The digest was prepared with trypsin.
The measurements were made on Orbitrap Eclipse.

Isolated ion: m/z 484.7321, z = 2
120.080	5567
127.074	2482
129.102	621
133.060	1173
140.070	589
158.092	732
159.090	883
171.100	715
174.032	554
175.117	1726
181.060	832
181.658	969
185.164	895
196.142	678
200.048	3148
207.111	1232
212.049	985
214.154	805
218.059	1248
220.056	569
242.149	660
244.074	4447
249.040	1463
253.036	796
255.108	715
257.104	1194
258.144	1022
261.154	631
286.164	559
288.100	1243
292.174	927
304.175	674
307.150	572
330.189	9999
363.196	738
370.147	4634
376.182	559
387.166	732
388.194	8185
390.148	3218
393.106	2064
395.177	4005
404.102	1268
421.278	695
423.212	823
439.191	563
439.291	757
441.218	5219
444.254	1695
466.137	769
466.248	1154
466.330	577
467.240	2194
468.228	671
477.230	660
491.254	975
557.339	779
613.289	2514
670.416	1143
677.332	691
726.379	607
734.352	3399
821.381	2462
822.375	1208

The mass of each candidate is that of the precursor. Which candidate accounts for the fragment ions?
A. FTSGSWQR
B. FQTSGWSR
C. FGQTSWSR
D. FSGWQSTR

D; FSGWQSTR. Series b and y, matched ions: 2 for A, 2 for B, 2 for C and 6 for D.

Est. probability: 0.99
Fragment annotation: Imm-F (120.080), y1-NH3 (158.092), Imm-W (159.090), y1 (175.117), a2 (207.111), y3 (363.196), y4 (491.254), y5 (677.332), y6 (734.352), y7 (821.381)